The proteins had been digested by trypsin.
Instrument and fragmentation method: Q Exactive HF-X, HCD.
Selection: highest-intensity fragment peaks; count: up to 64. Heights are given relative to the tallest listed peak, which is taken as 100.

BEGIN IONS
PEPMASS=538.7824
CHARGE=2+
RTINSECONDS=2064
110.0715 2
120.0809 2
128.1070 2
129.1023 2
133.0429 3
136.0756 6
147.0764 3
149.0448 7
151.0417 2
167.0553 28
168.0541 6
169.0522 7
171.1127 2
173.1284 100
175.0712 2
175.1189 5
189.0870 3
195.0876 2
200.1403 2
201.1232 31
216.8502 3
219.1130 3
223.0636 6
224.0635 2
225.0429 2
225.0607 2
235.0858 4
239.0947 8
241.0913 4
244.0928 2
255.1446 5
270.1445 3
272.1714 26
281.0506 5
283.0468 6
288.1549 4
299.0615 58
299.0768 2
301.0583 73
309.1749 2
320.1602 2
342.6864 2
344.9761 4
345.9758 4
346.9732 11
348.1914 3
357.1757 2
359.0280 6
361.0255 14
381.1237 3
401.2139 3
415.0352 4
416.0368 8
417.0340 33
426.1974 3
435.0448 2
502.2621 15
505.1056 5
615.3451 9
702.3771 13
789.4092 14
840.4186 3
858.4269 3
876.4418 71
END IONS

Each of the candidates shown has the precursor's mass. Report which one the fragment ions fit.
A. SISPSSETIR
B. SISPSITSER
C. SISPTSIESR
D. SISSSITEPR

Select D (SISSSITEPR). Counting the matched b and y ions gives 5 for A, 5 for B, 5 for C and 10 for D.

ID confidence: very strong
Peak labels: {"internal SS-CO": 147.0764, "a2": 173.1284, "internal SS": 175.0712, "y1": 175.1189, "b2": 201.1232, "y2-NH3": 255.1446, "b3-H2O": 270.1445, "y2": 272.1714, "b3": 288.1549, "y6-H2O++": 342.6864, "b4-H2O": 357.1757, "y3": 401.2139, "y4": 502.2621, "y5": 615.3451, "y6": 702.3771, "y7": 789.4092, "y8-H2O": 858.4269, "y8": 876.4418}